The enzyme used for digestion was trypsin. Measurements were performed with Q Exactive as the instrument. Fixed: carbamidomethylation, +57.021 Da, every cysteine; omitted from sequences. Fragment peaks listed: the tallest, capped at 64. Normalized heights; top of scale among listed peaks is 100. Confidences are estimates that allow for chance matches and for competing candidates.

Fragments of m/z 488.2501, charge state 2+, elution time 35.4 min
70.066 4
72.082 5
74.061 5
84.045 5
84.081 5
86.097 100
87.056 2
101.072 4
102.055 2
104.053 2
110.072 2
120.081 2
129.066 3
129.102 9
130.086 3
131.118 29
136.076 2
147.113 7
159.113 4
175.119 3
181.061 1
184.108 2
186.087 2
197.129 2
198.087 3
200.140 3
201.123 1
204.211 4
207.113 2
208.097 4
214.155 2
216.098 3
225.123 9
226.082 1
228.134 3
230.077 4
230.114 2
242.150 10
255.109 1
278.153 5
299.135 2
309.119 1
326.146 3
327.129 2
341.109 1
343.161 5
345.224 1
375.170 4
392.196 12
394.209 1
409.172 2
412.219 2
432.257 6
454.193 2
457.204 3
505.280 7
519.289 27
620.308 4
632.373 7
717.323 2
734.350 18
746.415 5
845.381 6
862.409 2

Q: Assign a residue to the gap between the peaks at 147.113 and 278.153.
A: Subtraction gives 131.040, which matches the residue mass of methionine (M) (131.040).

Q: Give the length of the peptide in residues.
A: Peptide length = 8 residues.

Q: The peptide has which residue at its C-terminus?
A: Lysine [K].

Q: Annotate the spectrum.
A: y1 = 147.113, y2 = 278.153, y3 = 392.196, y4 = 505.280, y5 = 620.308, y6 = 734.350, y7 = 862.409, b2 = 242.150, y1-H2O = 129.102, y1-NH3 = 130.086, y3-NH3 = 375.170, y6-NH3 = 717.323, y7-NH3 = 845.381, b2-NH3 = 225.123, b4-NH3 = 454.193, a2 = 214.155, IN-CO internal = 200.140, IN internal = 228.134, ND internal = 230.077, NDI internal = 343.161, NDIN internal = 457.204, Q-NH3 immonium = 84.045, K-NH3 immonium = 84.081, L/I immonium = 86.097, N immonium = 87.056, Q immonium = 101.072, M immonium = 104.053

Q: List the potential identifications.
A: LQNDINMK
Confidence in the match: 99%

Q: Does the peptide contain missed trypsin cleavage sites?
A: The peptide contains none.

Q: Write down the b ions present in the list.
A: b2.

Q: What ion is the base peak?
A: The ion observed at m/z 86.097 is L/I immonium. It represents the immonium ion of leucine or isoleucine.

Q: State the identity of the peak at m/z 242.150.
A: Identity of m/z 242.150: b2 - the first 2 residues (LQ), charge 1+.